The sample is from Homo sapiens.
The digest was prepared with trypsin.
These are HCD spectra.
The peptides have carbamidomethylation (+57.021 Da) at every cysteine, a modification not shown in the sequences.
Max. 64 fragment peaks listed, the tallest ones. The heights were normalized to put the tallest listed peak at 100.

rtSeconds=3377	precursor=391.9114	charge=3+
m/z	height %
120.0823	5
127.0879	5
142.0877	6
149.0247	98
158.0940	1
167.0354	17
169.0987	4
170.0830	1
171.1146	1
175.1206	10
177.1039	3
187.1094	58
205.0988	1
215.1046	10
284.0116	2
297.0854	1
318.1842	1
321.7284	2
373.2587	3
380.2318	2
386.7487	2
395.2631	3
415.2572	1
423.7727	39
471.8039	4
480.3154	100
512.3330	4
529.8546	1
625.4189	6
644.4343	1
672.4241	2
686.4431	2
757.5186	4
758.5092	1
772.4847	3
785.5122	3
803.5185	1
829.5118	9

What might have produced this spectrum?
DVLGFLRVVR [almost certain]

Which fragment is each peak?
imm. F 120.0823
y1-NH3 158.0940
internal LG 171.1146
y1 175.1206
internal GF-CO 177.1039
a2 187.1094
internal GF 205.0988
b2 215.1046
internal LGF 318.1842
y5 2+ 321.7284
y3 373.2587
y6-NH3 2+ 386.7487
y6 2+ 395.2631
y7-NH3 2+ 415.2572
y7 2+ 423.7727
y8-NH3 2+ 471.8039
y8 2+ 480.3154
y4-NH3 512.3330
y9 2+ 529.8546
y5-NH3 625.4189
y6-NH3 772.4847
y7-NH3 829.5118